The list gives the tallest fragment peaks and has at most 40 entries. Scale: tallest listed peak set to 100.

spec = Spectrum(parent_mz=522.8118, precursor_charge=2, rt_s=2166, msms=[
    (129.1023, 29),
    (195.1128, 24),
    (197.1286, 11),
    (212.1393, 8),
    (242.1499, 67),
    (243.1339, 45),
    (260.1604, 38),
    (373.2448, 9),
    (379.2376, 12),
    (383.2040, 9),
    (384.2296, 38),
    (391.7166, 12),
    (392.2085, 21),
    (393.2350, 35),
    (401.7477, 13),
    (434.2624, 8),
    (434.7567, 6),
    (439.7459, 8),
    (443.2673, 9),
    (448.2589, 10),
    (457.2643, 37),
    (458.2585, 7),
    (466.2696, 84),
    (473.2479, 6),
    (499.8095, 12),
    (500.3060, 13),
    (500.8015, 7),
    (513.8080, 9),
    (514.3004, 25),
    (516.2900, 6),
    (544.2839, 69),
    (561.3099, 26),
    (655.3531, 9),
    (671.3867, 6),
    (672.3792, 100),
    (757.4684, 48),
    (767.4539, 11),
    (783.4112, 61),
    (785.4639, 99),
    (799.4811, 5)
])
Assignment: RQSTAKIQI
Chance of being right: 0.99
Chemical formula: C44H81N15O14; Monoisotopic mass: 1043.6087 Da; Share of listed intensity explained: 63%; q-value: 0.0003; Protein match: 2'-5'-oligoadenylate synthase 2 (OAS2, P29728)
Fragment assignments:
242.1499	y2-H2O
243.1339	y2-NH3
260.1604	y2
373.2448	y3
384.2296	b7-H2O++
393.2350	b7++
448.2589	b8-H2O++
457.2643	b8++
473.2479	b4
513.8080	parent-H2O++
514.3004	parent-NH3++
516.2900	a5
544.2839	b5
655.3531	b6-NH3
672.3792	b6
757.4684	a7
767.4539	b7-H2O
785.4639	b7

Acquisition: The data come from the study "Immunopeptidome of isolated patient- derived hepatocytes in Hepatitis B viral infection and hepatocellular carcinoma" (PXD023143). The sample is from Homo sapiens. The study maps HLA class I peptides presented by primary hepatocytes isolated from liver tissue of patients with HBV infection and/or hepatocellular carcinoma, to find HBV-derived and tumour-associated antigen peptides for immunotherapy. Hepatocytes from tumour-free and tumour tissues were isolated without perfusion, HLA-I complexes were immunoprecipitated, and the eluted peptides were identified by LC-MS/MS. The sample: extract: HLA-I bound peptides (immunoprecipitation). No protease digestion was performed before the peptides were measured. Instrument used: Orbitrap Fusion Lumos. Fragmentation used: HCD.